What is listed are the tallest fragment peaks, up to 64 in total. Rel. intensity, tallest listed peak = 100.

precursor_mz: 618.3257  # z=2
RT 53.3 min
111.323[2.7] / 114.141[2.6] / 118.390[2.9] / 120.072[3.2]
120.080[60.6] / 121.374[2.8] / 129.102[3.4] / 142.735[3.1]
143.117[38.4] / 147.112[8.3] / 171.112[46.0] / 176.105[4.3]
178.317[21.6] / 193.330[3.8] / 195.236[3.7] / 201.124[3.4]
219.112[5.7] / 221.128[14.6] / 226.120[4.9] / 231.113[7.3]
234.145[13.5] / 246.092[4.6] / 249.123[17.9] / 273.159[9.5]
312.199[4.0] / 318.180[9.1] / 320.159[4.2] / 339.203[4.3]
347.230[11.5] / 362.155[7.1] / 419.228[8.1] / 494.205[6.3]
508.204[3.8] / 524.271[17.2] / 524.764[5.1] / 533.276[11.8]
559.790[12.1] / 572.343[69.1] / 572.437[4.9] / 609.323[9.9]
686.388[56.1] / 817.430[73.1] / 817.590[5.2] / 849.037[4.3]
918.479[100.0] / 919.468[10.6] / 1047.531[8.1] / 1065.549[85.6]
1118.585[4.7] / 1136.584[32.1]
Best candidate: VAFTMNPQLSK, probability 0.99
Formula: C55H90N14O16S
Mass error: -0.9 ppm
Matched intensity: 88%
Cleavages seen: 9 of 10
Neutral mass: 1234.637 Da
Peak identities: 120.080 immonium F, 129.102 y1-18, 143.117 a2, 147.112 y1, 171.112 b2, 201.124 internal LS, 219.112 internal AF, 221.128 internal FT-28, 226.120 internal PQ, 231.113 internal FT-18, 234.145 y2, 246.092 internal MN, 249.123 internal FT, 318.180 b3, 320.159 internal AFT, 339.203 internal PQL, 347.230 y3, 419.228 b4, 524.271 y9-18(2+), 524.764 y9-17(2+), 533.276 y9(2+), 559.790 y10-18(2+), 572.343 y5, 609.323 prec-18(2+), 686.388 y6, 817.430 y7, 918.479 y8, 1047.531 y9-18, 1065.549 y9, 1118.585 y10-18, 1136.584 y10

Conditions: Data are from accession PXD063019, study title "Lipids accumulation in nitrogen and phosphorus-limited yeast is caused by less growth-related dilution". The study's record names Yarrowia lipolytica and Rhodotorula toruloides. Sample details: strain: IFO0880; material: cells; method: label-free data-dependent acquisition, Orbitrap Fusion Lumos. Proteins were digested with trypsin. Fragmented using HCD.